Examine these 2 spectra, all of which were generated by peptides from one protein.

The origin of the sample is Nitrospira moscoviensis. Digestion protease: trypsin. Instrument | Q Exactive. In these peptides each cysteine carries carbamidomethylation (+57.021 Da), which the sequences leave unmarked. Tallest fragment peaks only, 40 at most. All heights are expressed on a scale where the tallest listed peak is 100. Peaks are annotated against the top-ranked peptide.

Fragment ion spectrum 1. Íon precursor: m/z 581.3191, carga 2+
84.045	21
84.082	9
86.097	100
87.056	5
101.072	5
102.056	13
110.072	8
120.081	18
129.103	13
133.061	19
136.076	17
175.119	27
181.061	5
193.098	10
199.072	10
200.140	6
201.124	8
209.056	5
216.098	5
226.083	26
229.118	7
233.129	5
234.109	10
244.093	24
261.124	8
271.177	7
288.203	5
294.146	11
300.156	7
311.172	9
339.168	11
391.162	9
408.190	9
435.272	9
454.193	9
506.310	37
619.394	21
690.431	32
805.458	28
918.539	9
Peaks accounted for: 175.119 = y1, 288.203 = y2, 435.272 = y3, 506.310 = y4, 619.394 = y5, 690.431 = y6, 805.458 = y7, 918.539 = y8, 244.093 = b2, 271.177 = y2-NH3, 226.083 = b2-H2O, 339.168 = b3-H2O, 454.193 = b4-H2O, 102.056 = a1, 216.098 = a2, 201.124 = LD-CO internal, 229.118 = LD internal, 300.156 = LDA internal, 84.045 = Imm-E-H2O, 86.097 = Imm-L/I, 87.056 = Imm-N, 120.081 = Imm-F
Ranking:
  ENLDAIAFLR (very high, 99%)

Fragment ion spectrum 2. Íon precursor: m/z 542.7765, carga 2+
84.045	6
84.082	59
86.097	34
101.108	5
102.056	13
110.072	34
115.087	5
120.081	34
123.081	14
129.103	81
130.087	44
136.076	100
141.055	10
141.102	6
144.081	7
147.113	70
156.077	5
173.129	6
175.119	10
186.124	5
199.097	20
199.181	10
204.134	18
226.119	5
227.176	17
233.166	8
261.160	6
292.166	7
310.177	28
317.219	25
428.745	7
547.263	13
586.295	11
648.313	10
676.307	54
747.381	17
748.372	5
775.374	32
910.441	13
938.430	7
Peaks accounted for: 147.113 = y1, 310.177 = y2, 547.263 = b4, 676.307 = b5, 775.374 = b6, 938.430 = b7, 129.103 = y1-H2O, 130.087 = y1-NH3, 292.166 = y2-H2O, 910.441 = y7-H2O, 648.313 = a5, 747.381 = a6, 84.045 = Imm-E-H2O, 84.082 = Imm-K-NH3, 101.108 = Imm-K, 102.056 = Imm-E, 120.081 = Imm-F, 136.076 = Imm-Y
Ranking:
  RFNEEVYK (very high, 98%)

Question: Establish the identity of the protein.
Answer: 1,4-alpha-glucan branching enzyme GlgB (glgB, A0A0K2GH17).

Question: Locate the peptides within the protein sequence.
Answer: ENLDAIAFLR (348-357), RFNEEVYK (358-365).

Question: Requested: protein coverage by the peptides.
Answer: That is 18 of 645 residues, so 3%.